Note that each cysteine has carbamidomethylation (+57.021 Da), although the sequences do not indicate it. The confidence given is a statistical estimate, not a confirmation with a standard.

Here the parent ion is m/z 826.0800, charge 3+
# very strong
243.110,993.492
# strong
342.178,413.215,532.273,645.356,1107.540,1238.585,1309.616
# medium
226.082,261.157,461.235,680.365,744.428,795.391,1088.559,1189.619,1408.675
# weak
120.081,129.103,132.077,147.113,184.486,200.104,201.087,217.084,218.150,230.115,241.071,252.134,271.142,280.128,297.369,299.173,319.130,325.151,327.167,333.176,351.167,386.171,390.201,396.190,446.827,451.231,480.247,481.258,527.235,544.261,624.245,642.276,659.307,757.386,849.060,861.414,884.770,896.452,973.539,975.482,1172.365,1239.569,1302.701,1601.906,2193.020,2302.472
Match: EAPATQASSTTQLTDTQVLAAENK at M+1
P(correct): 0.85
Close rivals: none close
Modified residues: none | Chemical formula: C102H171N29O42 | Theoretical neutral mass: 2474.2136 Da | Cleavages seen: 12 of 23 | Protein match: Melanoma-associated antigen D2 (MAGED2, Q9UNF1) | Residues: 77-100 | Neutral mass: 2475.218 Da (M+1 peak)
Ions assigned: y1 at 147.113 | y2 at 261.157 | y3 at 390.201 | y4 at 461.235 | y5 at 532.273 | y6 at 645.356 | y7 at 744.428 | y9 at 973.539 | y10 at 1088.559 | y11 at 1189.619 | y12 at 1302.701 | b2 at 201.087 | y1-H2O at 129.103 | b3-H2O at 280.128 | b4-H2O at 351.167 | int. AAEN at 386.171

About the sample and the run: The sample was sourced from Homo sapiens. Peptides were produced with trypsin as the protease. Peptide fragmentation: HCD.